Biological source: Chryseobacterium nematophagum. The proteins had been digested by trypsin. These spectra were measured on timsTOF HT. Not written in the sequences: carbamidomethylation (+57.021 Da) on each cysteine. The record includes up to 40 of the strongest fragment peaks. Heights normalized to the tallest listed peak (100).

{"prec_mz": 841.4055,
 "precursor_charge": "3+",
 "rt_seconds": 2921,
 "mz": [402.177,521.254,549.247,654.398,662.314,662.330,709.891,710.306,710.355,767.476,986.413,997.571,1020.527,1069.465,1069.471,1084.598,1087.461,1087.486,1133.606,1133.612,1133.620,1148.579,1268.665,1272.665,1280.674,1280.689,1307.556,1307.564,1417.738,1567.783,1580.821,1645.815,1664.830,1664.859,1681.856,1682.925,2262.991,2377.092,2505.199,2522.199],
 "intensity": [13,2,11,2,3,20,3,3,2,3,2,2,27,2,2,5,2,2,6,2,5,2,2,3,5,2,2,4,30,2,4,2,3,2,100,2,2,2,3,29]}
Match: SEENHIFETYGMSETLSHIGLK (0.90)
Modified residues: none
Calculated mass: 2521.1795 Da
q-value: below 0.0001
Observed mass: 2521.195 Da
Order not fixed by the main ion series: S1-I6, F7-E8, E14-T15, S17-G20, L21-K22
Ion assignments:
  1417.74 y13-H2O
  2522.20 precursor
  1084.60 y10
  710.31 b6
  767.48 y7
  1272.67 y12
  997.57 y9
  1069.47 b9-H2O
  2262.99 b20
  986.41 b8
  1087.46 b9
  1307.56 b11
  654.40 y6